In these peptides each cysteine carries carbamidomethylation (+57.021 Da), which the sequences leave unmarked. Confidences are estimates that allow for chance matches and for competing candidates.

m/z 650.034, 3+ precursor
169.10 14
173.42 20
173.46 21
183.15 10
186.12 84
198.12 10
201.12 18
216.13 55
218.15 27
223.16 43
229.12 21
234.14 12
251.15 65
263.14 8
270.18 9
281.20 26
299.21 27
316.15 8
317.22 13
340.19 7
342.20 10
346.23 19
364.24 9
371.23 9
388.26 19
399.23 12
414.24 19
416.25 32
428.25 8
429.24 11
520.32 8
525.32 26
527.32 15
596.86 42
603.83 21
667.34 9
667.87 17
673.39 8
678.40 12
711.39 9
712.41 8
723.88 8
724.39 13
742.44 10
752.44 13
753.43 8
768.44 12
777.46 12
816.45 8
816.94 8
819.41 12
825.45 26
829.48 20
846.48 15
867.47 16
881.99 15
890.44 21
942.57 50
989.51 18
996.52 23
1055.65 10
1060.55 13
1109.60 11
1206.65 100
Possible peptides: {"GKIDLSKPLEDNIHAVAK": "very strong"}
Molecular formula: C86H146N24O27 | Calculated mass: 1947.0789 Da | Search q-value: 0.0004 | Observed mass: 1947.080 Da
Peak assignments:
169.10 14 b2-17
173.42 20 unknown
173.46 21 unknown
183.15 10 unknown
186.12 84 b2
198.12 10 internal SK-18
201.12 18 y2-17
216.13 55 internal SK
218.15 27 y2
223.16 43 internal IH-28
229.12 21 internal ID
234.14 12 unknown
251.15 65 internal IH
263.14 8 unknown
270.18 9 unknown
281.20 26 b3-18
299.21 27 b3
316.15 8 internal DLS
317.22 13 y3
340.19 7 internal PLE
342.20 10 internal IDL
346.23 19 unknown
364.24 9 unknown
371.23 9 y4-17
388.26 19 y4
399.23 12 unknown
414.24 19 b4
416.25 32 unknown
428.25 8 unknown
429.24 11 internal IDLS
520.32 8 unknown
525.32 26 y5
527.32 15 b5
596.86 42 unknown
603.83 21 y11(2+)
667.34 9 unknown
667.87 17 y12(2+)
673.39 8 unknown
678.40 12 unknown
711.39 9 y13(2+)
712.41 8 b13(2+)
723.88 8 unknown
724.39 13 unknown
742.44 10 unknown
752.44 13 y7
753.43 8 unknown
768.44 12 unknown
777.46 12 unknown
816.45 8 b15(2+)
816.94 8 y15-17(2+)
819.41 12 unknown
825.45 26 y15(2+)
829.48 20 unknown
846.48 15 unknown
867.47 16 y8
881.99 15 y16(2+)
890.44 21 unknown
942.57 50 unknown
989.51 18 unknown
996.52 23 y9
1055.65 10 unknown
1060.55 13 unknown
1109.60 11 y10
1206.65 100 y11

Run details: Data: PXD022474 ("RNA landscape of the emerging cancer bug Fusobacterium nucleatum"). Sample origin: Fusobacterium nucleatum subsp. nucleatum ATCC 23726. Proteins alkylated, acetone precipitated and trypsin digested; peptides desalted and analysed by nano LC-MS/MS on an Orbitrap Fusion with PicoView ion source. The sample: strain: ATCC 23726. Proteins were subjected to digestion with trypsin. Precursors were fragmented using HCD; instrument: Orbitrap Fusion.